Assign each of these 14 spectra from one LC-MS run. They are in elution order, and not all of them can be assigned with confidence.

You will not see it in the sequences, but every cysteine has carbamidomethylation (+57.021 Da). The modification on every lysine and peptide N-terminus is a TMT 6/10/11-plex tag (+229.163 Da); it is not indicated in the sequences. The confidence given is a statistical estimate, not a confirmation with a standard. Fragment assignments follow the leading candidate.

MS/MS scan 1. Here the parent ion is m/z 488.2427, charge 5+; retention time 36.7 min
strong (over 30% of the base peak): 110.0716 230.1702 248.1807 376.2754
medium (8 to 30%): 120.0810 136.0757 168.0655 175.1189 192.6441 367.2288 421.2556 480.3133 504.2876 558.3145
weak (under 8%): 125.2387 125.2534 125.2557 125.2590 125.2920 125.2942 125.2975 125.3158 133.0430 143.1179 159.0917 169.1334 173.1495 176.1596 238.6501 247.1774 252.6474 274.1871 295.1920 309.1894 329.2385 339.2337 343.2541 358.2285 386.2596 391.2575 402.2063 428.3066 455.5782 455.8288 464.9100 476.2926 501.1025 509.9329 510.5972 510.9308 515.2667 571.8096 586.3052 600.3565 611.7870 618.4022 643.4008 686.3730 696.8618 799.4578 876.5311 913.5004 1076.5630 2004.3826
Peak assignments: [(175.12, "y1 +R"), (274.19, "y2 +V"), (421.26, "y3 +F"), (558.31, "y4 +H"), (686.37, "y5 +Q"), (799.46, "y6 +L"), (913.50, "y7 +N"), (1076.56, "y8 +Y"), (367.23, "b1 +H"), (504.29, "b2 +H"), (252.65, "b2 2+"), (309.19, "b3 2+ +I"), (611.79, "b8 2+"), (339.23, "a1"), (476.29, "a2"), (110.07, "H immonium"), (120.08, "F immonium"), (136.08, "Y immonium"), (230.17, "tag ion")]
Candidates, best first:
#1 HHIMNDMNHYNLQHFVR selected as M+2, near certain
Matched intensity: 46%

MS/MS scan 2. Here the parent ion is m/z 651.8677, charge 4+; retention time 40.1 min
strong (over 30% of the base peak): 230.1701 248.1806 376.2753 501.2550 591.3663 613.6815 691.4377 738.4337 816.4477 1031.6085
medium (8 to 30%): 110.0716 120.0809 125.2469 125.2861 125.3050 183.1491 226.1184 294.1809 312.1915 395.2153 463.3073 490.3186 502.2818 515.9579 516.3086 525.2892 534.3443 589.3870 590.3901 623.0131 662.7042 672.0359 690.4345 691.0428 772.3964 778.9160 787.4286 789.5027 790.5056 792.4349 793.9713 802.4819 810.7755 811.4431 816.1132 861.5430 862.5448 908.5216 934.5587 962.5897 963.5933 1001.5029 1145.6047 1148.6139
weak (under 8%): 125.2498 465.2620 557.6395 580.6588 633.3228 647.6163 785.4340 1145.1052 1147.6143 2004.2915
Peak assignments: [(376.28, "y1 +K"), (463.31, "y2 +S"), (534.34, "y3 +A"), (591.37, "y4 +G"), (738.43, "y5 +F"), (934.56, "y7 +PV"), (1031.61, "y8 +P"), (516.31, "y8 2+"), (802.48, "y11 2+ +QSK"), (908.52, "y13 2+ +PD"), (502.28, "b3 +SGQ"), (633.32, "b4 +M"), (395.22, "b5 2+ +R"), (1001.50, "b7 +PD"), (501.26, "b7 2+"), (787.43, "b10 2+ +QSK"), (525.29, "b10 3+"), (557.64, "b11 3+ +P"), (623.01, "b13 3+ +PV"), (672.04, "b14 3+ +F"), (691.04, "b15 3+ +G"), (793.97, "y11-NH3 2+"), (772.40, "b5-NH3"), (778.92, "b10-NH3 2+"), (647.62, "p-NH3 4+"), (294.18, "internal-PPV"), (785.43, "internal-PDQSK"), (120.08, "F immonium"), (230.17, "tag ion")]
Candidates, best first:
#1 SGQMRPDQSKPPVFGASK, near certain
Matched intensity: 50%

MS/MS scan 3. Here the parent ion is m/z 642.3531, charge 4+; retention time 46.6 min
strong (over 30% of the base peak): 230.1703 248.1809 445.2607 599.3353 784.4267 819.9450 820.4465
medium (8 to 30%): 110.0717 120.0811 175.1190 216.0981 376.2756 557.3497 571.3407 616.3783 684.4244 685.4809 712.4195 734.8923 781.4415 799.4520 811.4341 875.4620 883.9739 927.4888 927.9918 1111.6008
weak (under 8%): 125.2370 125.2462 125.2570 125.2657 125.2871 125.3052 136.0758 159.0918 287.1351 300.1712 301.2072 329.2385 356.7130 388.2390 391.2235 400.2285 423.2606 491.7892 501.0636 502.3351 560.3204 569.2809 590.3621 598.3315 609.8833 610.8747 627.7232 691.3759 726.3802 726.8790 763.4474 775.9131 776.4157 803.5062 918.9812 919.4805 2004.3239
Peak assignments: [(175.12, "y1 +R"), (502.34, "y4 +ILT"), (616.38, "y5 +N"), (763.45, "y6 +F"), (1111.60, "y9 +PNH"), (691.38, "y11 2+ +NR"), (734.89, "y12 2+ +S"), (784.43, "y13 2+ +V"), (819.95, "y14 2+ +A"), (883.97, "y15 2+ +Q"), (927.49, "y16 2+ +S"), (301.21, "b1 +A"), (388.24, "b2 +S"), (445.26, "b3 +G"), (599.34, "b5 +PG"), (712.42, "b6 +L"), (799.45, "b7 +S"), (726.38, "b19 3+"), (775.91, "y13-NH3 2+"), (811.43, "y14-NH3 2+"), (875.46, "y15-NH3 2+"), (918.98, "y16-NH3 2+"), (781.44, "b7-H2O"), (571.34, "a5"), (684.42, "a6"), (216.10, "internal-SQ"), (287.14, "internal-SQA"), (110.07, "H immonium"), (120.08, "F immonium"), (230.17, "tag ion"), (776.42, "y13-NH3 2+ M+1"), (820.45, "y14 2+ M+1"), (919.48, "y16-NH3 2+ M+1"), (927.99, "y16 2+ M+1")]
Candidates, best first:
#1 ASGPGLSQAVSNRPNHFNILTR selected as M+1, near certain
Matched intensity: 71%

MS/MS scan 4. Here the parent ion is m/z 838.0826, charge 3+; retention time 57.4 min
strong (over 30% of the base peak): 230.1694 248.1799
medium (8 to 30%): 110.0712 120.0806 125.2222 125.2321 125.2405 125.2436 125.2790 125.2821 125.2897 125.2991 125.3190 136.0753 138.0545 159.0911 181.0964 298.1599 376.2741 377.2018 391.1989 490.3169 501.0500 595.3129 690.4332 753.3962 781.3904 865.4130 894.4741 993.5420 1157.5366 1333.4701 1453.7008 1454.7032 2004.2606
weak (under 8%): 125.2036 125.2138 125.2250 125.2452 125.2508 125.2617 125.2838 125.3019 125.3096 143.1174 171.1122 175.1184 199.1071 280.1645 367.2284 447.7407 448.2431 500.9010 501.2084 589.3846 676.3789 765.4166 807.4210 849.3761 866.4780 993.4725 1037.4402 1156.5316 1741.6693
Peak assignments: [(175.12, "y1 +R"), (367.23, "b1 +H"), (595.31, "b3 +NN"), (298.16, "b3 2+"), (781.39, "b4 +W"), (391.20, "b4 2+"), (894.47, "b5 +L"), (447.74, "b5 2+"), (993.54, "b6 +V"), (753.40, "a4"), (866.48, "a5"), (110.07, "H immonium"), (136.08, "Y immonium"), (159.09, "W immonium"), (230.17, "tag ion"), (448.24, "b5 2+ M+1")]
Candidates, best first:
#1 HNNWLVPTVYQGM[+15.9949]YN[+0.9840]ATTR selected as M+1, toss-up
#2 HNNWLVPTVYQ[+0.9840]GM[+15.9949]YNATTR selected as M+1, long shot

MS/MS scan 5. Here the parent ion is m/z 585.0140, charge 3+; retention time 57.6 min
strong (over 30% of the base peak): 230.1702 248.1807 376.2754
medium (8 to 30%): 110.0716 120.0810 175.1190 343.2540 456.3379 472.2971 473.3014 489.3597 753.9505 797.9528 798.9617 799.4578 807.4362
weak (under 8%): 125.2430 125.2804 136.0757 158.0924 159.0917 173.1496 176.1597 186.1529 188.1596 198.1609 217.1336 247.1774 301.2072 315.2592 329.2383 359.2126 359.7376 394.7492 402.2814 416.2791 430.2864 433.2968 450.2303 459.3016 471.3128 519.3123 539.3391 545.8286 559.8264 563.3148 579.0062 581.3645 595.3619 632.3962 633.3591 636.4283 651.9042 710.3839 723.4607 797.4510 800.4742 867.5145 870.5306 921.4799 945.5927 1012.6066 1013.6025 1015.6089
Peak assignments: [(175.12, "y1 +R"), (450.23, "y4 +TSS"), (563.31, "y5 +L"), (710.38, "y6 +F"), (807.44, "y7 +P"), (921.48, "y8 +N"), (359.74, "b2 2+ +MK"), (416.28, "b3 2+ +L"), (945.59, "b4 +N"), (473.30, "b4 2+"), (595.36, "b6 2+ +PF"), (651.90, "b7 2+ +L"), (158.09, "y1-NH3"), (579.01, "p-NH3 3+"), (120.08, "F immonium"), (230.17, "tag ion")]
Candidates, best first:
#1 MKLNPFLTSSR selected as M+1, near certain
Matched intensity: 31%

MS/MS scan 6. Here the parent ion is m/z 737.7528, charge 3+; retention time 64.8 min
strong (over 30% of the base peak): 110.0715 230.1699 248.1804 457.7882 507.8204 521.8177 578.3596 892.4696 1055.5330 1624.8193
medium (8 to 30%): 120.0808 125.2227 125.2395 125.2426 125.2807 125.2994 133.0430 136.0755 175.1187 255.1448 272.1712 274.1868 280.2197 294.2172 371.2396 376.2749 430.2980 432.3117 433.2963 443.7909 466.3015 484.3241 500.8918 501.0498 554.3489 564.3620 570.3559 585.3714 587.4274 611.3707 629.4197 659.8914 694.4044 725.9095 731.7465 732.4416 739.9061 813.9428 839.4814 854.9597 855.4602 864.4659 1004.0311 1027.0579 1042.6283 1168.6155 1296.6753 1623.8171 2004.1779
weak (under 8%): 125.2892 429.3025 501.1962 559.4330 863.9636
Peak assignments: [(175.12, "y1 +R"), (272.17, "y2 +P"), (371.24, "y3 +V"), (484.32, "y4 +L"), (585.37, "y5 +T"), (732.44, "y6 +F"), (892.47, "y7 +C"), (1055.53, "y8 +Y"), (1168.62, "y9 +I"), (1296.68, "y10 +Q"), (1623.82, "y13 +PTE"), (587.43, "b1 +K"), (294.22, "b1 2+"), (457.79, "b4 2+ +PTE"), (1042.63, "b5 +Q"), (521.82, "b5 2+"), (578.36, "b6 2+ +I"), (659.89, "b7 2+ +Y"), (739.91, "b8 2+ +C"), (863.96, "b10 2+ +FT"), (255.14, "y2-NH3"), (854.96, "b10-H2O 2+"), (559.43, "a1"), (731.75, "p-NH3 3+"), (120.08, "F immonium"), (133.04, "C(cam) immonium"), (136.08, "Y immonium"), (230.17, "tag ion"), (855.46, "b10-H2O 2+ M+1"), (864.47, "b10 2+ M+1"), (1624.82, "y13 M+1")]
Candidates, best first:
#1 KPTEQIYCFTLVPR selected as M+1, near certain
Matched intensity: 58%

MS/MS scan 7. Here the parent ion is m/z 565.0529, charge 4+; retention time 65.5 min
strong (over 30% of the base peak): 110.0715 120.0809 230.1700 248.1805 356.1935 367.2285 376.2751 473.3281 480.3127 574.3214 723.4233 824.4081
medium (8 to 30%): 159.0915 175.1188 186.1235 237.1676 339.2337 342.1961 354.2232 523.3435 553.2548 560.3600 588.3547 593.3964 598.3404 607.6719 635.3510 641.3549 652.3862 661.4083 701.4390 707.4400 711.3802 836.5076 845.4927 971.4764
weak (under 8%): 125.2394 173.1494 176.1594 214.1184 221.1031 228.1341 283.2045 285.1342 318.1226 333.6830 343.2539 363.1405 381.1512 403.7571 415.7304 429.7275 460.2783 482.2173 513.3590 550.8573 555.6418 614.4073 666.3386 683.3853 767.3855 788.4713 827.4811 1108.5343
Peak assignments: [(175.12, "y1 +R"), (482.22, "y3 +FC"), (553.25, "y4 +A"), (666.34, "y5 +L"), (767.39, "y6 +T"), (824.41, "y7 +G"), (971.48, "y8 +F"), (1108.53, "y9 +H"), (367.23, "b1 +H"), (480.31, "b2 +L"), (593.40, "b3 +L"), (707.44, "b4 +N"), (354.22, "b4 2+"), (403.76, "b5 2+ +V"), (641.35, "b15 3+"), (318.12, "y2-NH3"), (339.23, "a1"), (363.14, "internal-NEH-H2O"), (381.15, "internal-NEH"), (110.07, "H immonium"), (120.08, "F immonium"), (230.17, "tag ion")]
Candidates, best first:
#1 HLLNVVNEHFGTLAFCR selected as M+1, very likely
Matched intensity: 44%

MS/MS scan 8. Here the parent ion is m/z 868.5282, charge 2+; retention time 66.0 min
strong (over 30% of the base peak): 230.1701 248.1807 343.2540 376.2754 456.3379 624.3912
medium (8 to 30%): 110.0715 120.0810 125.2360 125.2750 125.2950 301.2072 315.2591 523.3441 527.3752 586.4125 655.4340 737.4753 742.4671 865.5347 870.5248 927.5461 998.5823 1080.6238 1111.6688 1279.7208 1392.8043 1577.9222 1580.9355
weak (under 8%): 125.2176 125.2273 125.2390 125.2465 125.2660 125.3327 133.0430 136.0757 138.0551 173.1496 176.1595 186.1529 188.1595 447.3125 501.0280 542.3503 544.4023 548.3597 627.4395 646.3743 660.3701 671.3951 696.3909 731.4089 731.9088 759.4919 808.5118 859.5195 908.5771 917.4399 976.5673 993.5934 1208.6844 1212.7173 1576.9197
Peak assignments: [(376.28, "y1 +K"), (523.34, "y2 +F"), (624.39, "y3 +T"), (737.48, "y4 +I"), (808.51, "y5 +A"), (865.53, "y6 +G"), (993.59, "y7 +Q"), (1080.62, "y8 +S"), (1208.68, "y9 +Q"), (1279.72, "y10 +A"), (1392.80, "y11 +L"), (343.25, "b1 +I"), (456.34, "b2 +L"), (527.38, "b3 +A"), (655.43, "b4 +Q"), (742.47, "b5 +S"), (870.52, "b6 +Q"), (927.55, "b7 +G"), (998.58, "b8 +A"), (1111.67, "b9 +I"), (1212.72, "b10 +T"), (976.57, "y7-NH3"), (315.26, "a1"), (627.44, "a4"), (859.52, "p-NH3 2+"), (120.08, "F immonium"), (230.17, "tag ion")]
Candidates, best first:
#1 ILAQSQGAITFK selected as M+1, near certain
Matched intensity: 63%

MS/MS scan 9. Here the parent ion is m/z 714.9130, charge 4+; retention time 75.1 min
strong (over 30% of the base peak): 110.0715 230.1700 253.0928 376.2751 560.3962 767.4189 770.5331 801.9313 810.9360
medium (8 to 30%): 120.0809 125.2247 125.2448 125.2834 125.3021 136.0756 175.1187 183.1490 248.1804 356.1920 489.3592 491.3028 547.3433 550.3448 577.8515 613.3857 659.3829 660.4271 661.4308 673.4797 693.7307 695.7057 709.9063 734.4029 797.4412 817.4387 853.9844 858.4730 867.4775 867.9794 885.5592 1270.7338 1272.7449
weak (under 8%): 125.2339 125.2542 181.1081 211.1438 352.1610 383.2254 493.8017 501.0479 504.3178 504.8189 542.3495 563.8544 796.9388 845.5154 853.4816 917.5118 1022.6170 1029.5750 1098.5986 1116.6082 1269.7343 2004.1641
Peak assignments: [(376.28, "y1 +K"), (489.36, "y2 +L"), (560.40, "y3 +A"), (673.48, "y4 +L"), (770.53, "y5 +P"), (885.56, "y6 +D"), (1022.62, "y7 +H"), (504.32, "b5 2+"), (577.85, "b6 2+ +F"), (659.38, "b7 2+ +Y"), (709.91, "b8 2+ +T"), (767.42, "b9 2+ +D"), (810.94, "b10 2+ +S"), (867.48, "b11 2+ +L"), (695.71, "b14 3+ +VHD"), (801.93, "b10-H2O 2+"), (858.47, "b11-H2O 2+"), (183.15, "internal-PL-CO"), (211.14, "internal-PL"), (253.09, "internal-HD"), (352.16, "internal-VHD"), (110.07, "H immonium"), (120.08, "F immonium"), (136.08, "Y immonium"), (230.17, "tag ion"), (504.82, "b5 2+ M+1"), (867.98, "b11 2+ M+1")]
Candidates, best first:
#1 KYLGSFYTDSLVHDPLALK selected as M+2, near certain
Matched intensity: 68%

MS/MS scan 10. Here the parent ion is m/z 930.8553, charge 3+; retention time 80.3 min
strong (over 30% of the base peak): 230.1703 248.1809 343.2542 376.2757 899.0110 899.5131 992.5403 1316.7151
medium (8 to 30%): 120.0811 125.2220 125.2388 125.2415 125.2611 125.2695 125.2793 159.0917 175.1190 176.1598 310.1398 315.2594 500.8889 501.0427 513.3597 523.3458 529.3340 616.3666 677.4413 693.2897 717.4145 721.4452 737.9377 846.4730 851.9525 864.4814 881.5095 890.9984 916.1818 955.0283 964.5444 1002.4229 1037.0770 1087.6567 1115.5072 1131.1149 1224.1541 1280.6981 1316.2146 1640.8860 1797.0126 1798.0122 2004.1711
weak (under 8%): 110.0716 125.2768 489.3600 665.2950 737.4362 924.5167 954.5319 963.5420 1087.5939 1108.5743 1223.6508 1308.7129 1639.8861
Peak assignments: [(376.28, "y1 +K"), (489.36, "y2 +L"), (677.44, "y4 +ST"), (1087.66, "y8"), (737.44, "y11 2+ +MVR"), (1797.01, "y14 +PPE"), (899.01, "y14 2+"), (1223.65, "y19 2+"), (343.25, "b1 +L"), (529.33, "b2 +W"), (616.37, "b3 +S"), (717.41, "b4 +T"), (864.48, "b5 +F"), (992.54, "b6 +Q"), (954.53, "y15-NH3 2+"), (846.47, "b5-H2O"), (315.26, "a1"), (964.54, "a6"), (924.52, "p-NH3 3+"), (120.08, "F immonium"), (159.09, "W immonium"), (230.17, "tag ion"), (737.94, "y11 2+ M+1"), (899.51, "y14 2+ M+1"), (955.03, "y15-NH3 2+ M+1"), (1224.15, "y19 2+ M+1"), (1798.01, "y14 M+1")]
Candidates, best first:
#1 LWSTFQPPEMVRPALESTLK selected as M+2, near certain
Matched intensity: 56%

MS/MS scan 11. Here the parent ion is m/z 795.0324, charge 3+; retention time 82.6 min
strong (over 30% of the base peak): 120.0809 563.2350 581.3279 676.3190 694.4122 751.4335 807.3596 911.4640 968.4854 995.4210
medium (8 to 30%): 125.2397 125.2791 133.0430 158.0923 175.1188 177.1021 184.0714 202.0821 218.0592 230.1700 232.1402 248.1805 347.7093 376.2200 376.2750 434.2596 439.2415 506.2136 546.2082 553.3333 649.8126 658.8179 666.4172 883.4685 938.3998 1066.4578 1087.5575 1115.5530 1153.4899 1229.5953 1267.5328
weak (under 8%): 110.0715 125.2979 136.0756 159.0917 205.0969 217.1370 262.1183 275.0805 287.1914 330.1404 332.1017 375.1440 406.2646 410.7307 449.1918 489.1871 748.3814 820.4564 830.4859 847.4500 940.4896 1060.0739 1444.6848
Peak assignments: [(175.12, "y1 +R"), (232.14, "y2 +G"), (449.19, "y4 +GC"), (506.21, "y5 +G"), (563.24, "y6 +G"), (676.32, "y7 +L"), (807.36, "y8 +M"), (938.40, "y9 +M"), (995.42, "y10 +G"), (1066.46, "y11 +A"), (1153.49, "y12 +S"), (1267.53, "y13 +N"), (287.19, "b1 +G"), (434.26, "b2 +F"), (581.33, "b3 +F"), (694.41, "b4 +L"), (751.43, "b5 +G"), (911.46, "b6 +C"), (968.49, "b7 +G"), (1115.55, "b8 +F"), (1229.60, "b9 +N"), (1444.68, "b12 +SAG"), (158.09, "y1-NH3"), (375.14, "y3-NH3"), (489.19, "y5-NH3"), (546.21, "y6-NH3"), (406.26, "a2"), (553.33, "a3"), (666.42, "a4"), (883.47, "a6"), (940.49, "a7"), (1087.56, "a8"), (177.10, "internal-GF-CO"), (184.07, "internal-NS-H2O"), (202.08, "internal-NS"), (205.10, "internal-GF"), (218.06, "internal-GC"), (262.12, "internal-FN"), (275.08, "internal-GCG"), (330.14, "internal-NSAG"), (332.10, "internal-GGGC"), (120.08, "F immonium"), (133.04, "C(cam) immonium"), (230.17, "tag ion")]
Candidates, best first:
#1 GFFLGCGFNSAGMMLGGGCGR selected as M+1, near certain
Matched intensity: 86%

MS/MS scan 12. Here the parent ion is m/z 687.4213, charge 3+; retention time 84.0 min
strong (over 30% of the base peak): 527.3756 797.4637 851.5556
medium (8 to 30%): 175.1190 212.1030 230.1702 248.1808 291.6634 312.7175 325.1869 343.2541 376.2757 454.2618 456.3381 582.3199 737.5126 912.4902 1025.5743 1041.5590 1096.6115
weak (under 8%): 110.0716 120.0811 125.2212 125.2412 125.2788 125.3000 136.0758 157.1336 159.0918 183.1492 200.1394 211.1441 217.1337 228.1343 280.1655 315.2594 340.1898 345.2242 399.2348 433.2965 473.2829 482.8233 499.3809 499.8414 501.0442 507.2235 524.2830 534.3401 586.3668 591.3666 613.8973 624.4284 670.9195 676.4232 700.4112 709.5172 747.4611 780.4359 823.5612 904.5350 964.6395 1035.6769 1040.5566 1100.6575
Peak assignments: [(175.12, "y1 +R"), (345.22, "y3 +AV"), (473.28, "y4 +Q"), (586.37, "y5 +I"), (700.41, "y6 +N"), (797.46, "y7 +P"), (399.23, "y7 2+"), (912.49, "y8 +D"), (1025.57, "y9 +I"), (1096.61, "y10 +A"), (343.25, "b1 +L"), (456.34, "b2 +L"), (527.38, "b3 +A"), (624.43, "b4 +P"), (737.51, "b5 +L"), (851.56, "b6 +N"), (964.64, "b7 +L"), (1035.68, "b8 +A"), (780.44, "y7-NH3"), (315.26, "a1"), (499.38, "a3"), (709.52, "a5"), (823.56, "a6"), (183.15, "internal-PL-CO"), (200.14, "internal-LN-CO"), (211.14, "internal-PL"), (212.10, "internal-PN"), (228.13, "internal-LN"), (325.19, "internal-PLN"), (524.28, "internal-PNIQA"), (230.17, "tag ion")]
Candidates, best first:
#1 LLAPLNLAIDPNIQAVR, near certain
Matched intensity: 71%

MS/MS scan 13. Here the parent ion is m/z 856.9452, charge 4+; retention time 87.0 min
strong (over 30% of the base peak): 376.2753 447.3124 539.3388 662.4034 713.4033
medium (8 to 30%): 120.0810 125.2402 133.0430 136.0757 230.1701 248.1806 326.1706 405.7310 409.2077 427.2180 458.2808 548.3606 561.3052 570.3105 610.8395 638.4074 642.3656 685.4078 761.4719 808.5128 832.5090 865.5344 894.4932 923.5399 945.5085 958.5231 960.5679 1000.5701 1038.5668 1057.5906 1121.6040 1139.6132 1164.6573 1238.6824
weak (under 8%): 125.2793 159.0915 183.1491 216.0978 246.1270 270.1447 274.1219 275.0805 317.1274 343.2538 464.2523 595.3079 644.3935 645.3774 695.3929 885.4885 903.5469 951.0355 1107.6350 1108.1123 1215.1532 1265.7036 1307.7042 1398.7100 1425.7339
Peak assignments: [(376.28, "y1 +K"), (447.31, "y2 +A"), (548.36, "y3 +T"), (662.40, "y4 +N"), (761.47, "y5 +V"), (832.51, "y6 +A"), (903.55, "y7 +A"), (960.57, "y8 +G"), (1107.64, "y9 +F"), (1164.66, "y10 +G"), (1265.70, "y11 +T"), (1425.73, "y12 +C"), (343.25, "b1 +I"), (458.28, "b2 +D"), (642.37, "b4 +PS"), (713.40, "b5 +A"), (923.54, "b7 +PL"), (1038.57, "b8 +D"), (1139.61, "b9 +T"), (1238.68, "b10 +V"), (1398.71, "b11 +C"), (644.39, "y4-H2O"), (645.38, "y4-NH3"), (695.39, "b5-H2O"), (1121.60, "b9-H2O"), (685.41, "a5"), (216.10, "internal-NT"), (246.13, "internal-CL-CO"), (274.12, "internal-CL"), (275.08, "internal-GCG"), (317.13, "internal-CGV"), (326.17, "internal-PLD"), (427.22, "internal-PLDT"), (120.08, "F immonium"), (133.04, "C(cam) immonium"), (230.17, "tag ion")]
Candidates, best first:
#1 IDPSAPLDTVCLLGCGVCTGFGAAVNTAK selected as M+2, near certain
Matched intensity: 66%

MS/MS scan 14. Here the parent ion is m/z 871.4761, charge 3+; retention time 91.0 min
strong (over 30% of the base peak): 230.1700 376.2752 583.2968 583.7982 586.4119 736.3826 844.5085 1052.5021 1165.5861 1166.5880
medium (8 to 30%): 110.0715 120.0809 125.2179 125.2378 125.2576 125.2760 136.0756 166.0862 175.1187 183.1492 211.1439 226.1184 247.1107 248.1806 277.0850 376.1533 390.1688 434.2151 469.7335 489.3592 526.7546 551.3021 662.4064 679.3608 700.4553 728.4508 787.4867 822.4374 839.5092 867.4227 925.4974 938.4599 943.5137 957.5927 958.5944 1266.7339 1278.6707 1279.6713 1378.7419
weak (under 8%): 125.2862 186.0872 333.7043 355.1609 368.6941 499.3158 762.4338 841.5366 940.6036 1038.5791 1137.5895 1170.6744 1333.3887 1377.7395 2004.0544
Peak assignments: [(376.28, "y1 +K"), (489.36, "y2 +L"), (586.41, "y3 +P"), (700.46, "y4 +N"), (787.49, "y5 +S"), (844.51, "y6 +G"), (957.59, "y7 +L"), (551.30, "b3 +SSF"), (679.36, "b4 +Q"), (736.38, "b5 +G"), (867.42, "b6 +M"), (938.46, "b7 +A"), (1052.50, "b8 +N"), (1165.59, "b9 +L"), (1278.67, "b10 +I"), (1377.74, "b11 +V"), (1137.59, "a9"), (183.15, "internal-PL-CO"), (186.09, "internal-QG"), (211.14, "internal-PL"), (247.11, "internal-VM[+15.9949]"), (277.09, "internal-M[+15.9949]E"), (376.15, "internal-VM[+15.9949]E"), (390.17, "internal-M[+15.9949]EL"), (120.08, "F immonium"), (230.17, "tag ion"), (958.59, "y7 M+1"), (1166.59, "b9 M+1"), (1279.67, "b10 M+1"), (1378.74, "b11 M+1")]
Candidates, best first:
#1 SSFQGMANLIVM[+15.9949]ELGSNPLK selected as M+2, near certain
Matched intensity: 62%

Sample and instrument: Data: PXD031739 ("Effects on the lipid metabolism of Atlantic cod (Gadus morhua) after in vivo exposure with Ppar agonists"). This sample is of Gadus morhua origin. Juvenile male Atlantic cod were injected with the Ppar agonists WY-14,643 or GW501516 at low and high dose, or with solvent control. Liver proteomics with TMT 10-plex labelling was used to study effects on lipid metabolism. Experimental condition: material: liver. Enzyme used for proteolysis: trypsin. Spectra were acquired by HCD fragmentation; the instrument was Q Exactive.